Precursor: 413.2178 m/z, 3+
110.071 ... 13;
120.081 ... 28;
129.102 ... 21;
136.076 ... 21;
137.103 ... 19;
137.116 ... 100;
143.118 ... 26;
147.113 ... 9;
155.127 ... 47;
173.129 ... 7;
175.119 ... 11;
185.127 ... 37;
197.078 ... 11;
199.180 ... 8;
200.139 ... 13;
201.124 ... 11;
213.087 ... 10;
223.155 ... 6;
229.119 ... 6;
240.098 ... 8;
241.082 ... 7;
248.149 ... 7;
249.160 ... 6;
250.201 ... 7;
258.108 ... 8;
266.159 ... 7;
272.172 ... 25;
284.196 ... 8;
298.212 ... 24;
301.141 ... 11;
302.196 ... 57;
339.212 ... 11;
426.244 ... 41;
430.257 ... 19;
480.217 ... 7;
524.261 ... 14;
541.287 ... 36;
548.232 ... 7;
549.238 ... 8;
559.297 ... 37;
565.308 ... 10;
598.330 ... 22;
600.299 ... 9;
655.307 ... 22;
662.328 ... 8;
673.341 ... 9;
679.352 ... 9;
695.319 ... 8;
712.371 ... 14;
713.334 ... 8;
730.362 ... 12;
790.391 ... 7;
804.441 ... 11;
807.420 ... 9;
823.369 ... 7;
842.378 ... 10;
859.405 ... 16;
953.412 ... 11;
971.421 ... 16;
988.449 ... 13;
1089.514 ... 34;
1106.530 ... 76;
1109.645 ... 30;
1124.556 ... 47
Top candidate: LK(+8)EEGNEQFK(+8), confident, 99%
Modified residues: a heavy SILAC label on K2 and a heavy SILAC label on K10
Theoretical neutral mass: 1236.6321 Da
Explained intensity: 44%
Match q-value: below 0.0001
Species: Homo sapiens
Measured neutral mass: 1236.632 Da
Stretches of unproven order: none
Identified fragments:
ion	m/z
immonium F	120.081
y1-H2O	137.116
y1	155.127
int EQ-H2O	240.098
int K(+8)E-H2O	248.149
b2	250.201
int EQ	258.108
int K(+8)E	266.159
y2	302.196
y3	430.257
y4-H2O	541.287
y4	559.297
b5	565.308
b6-NH3	662.328
y5	673.341
b6	679.352
y6-NH3	713.334
y6	730.362
y7-NH3	842.378
y7	859.405
y8-NH3	971.421
y8	988.449
y9	1124.556

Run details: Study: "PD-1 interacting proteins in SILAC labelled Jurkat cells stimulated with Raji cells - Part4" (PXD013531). The sample material stems from Homo sapiens. Conditions of this sample: strain: Jurkat T cells with heavy-labelled Raji B cells; material: PD-1-OST affinity-purified complexes from cell lysate; extract: Strep-Tactin affinity purification. Proteolysis: trypsin. Measured on Orbitrap Fusion Lumos. Fragment m/z values are singly charged equivalents where a charge could be assigned, and as recorded otherwise.